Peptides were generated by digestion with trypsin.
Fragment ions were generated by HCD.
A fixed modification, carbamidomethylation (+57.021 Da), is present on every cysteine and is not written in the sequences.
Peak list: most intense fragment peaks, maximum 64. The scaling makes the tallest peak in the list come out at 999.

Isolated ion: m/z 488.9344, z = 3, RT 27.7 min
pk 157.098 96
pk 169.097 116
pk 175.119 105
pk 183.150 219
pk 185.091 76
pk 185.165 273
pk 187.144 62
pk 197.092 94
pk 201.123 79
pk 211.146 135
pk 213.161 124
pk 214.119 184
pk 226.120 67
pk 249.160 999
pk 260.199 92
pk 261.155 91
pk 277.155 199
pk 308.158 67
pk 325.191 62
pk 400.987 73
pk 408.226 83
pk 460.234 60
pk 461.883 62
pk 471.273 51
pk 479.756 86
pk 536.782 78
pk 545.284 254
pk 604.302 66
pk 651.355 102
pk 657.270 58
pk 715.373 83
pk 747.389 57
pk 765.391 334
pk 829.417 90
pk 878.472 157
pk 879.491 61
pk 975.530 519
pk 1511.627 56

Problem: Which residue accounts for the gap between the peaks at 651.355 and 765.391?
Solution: They sit 114.036 apart, and that matches asparagine (N) (residue mass 114.043).

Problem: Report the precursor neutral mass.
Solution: Multiplying (m/z − 1.00728) by 3 gives a neutral mass of 1463.781 Da.

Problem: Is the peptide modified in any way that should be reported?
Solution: None to report.

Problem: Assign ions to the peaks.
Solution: {"261.155": "y2+", "408.226": "y3+", "651.355": "y5+", "765.391": "y6+", "878.472": "y7+", "975.530": "y8+", "545.284": "y9++", "277.155": "b2+", "747.389": "y6-H2O+", "479.756": "y8-NH3++", "536.782": "y9-NH3++", "249.160": "a2+", "183.150": "internal-PL-CO", "185.165": "internal-LV-CO", "211.146": "internal-PL", "213.161": "internal-LV", "214.119": "internal-VN", "715.373": "internal-PLNDKF"}

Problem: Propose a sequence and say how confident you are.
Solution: YLVNPLNDKFNK 0.99

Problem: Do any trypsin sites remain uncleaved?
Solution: 1 missed: after K9.

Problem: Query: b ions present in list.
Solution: b2.

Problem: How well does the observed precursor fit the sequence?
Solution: Using the theoretical m/z of 488.9330, one obtains an error of +2.8 ppm.

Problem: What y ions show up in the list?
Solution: y2, y3, y5, y6, y7, y8 and y9.